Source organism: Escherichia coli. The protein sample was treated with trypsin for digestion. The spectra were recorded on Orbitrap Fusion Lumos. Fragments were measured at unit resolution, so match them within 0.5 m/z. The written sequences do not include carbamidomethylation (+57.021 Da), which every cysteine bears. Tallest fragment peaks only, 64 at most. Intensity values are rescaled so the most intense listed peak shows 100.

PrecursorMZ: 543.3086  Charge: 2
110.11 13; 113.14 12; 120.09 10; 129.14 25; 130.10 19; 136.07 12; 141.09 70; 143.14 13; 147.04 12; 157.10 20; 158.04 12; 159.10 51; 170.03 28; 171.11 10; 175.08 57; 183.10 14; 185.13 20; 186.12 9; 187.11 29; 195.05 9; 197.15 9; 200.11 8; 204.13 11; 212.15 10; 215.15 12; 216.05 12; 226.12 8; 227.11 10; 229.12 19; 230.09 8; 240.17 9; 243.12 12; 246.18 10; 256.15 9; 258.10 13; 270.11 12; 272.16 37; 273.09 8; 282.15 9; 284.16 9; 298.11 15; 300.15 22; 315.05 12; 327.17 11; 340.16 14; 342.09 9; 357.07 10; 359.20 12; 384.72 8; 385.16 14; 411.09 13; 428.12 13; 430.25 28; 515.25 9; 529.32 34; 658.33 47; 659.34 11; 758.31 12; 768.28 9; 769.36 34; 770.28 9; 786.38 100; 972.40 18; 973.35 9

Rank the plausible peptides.
1. IWQEVALAR (0.99)

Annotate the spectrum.
ion	m/z
y1-H2O+	157.10
imm W	159.10
y1+	175.08
y2-NH3+	229.12
y2+	246.18
a2+	272.16
b2-H2O+	282.15
b2+	300.15
y3+	359.20
b3-NH3+	411.09
b3+	428.12
y4+	430.25
y5+	529.32
y6+	658.33
y6+ 13C	659.34
y7-NH3+	769.36
y7-NH3+ 13C	770.28
y7+	786.38
y8+	972.40
y8+ 13C	973.35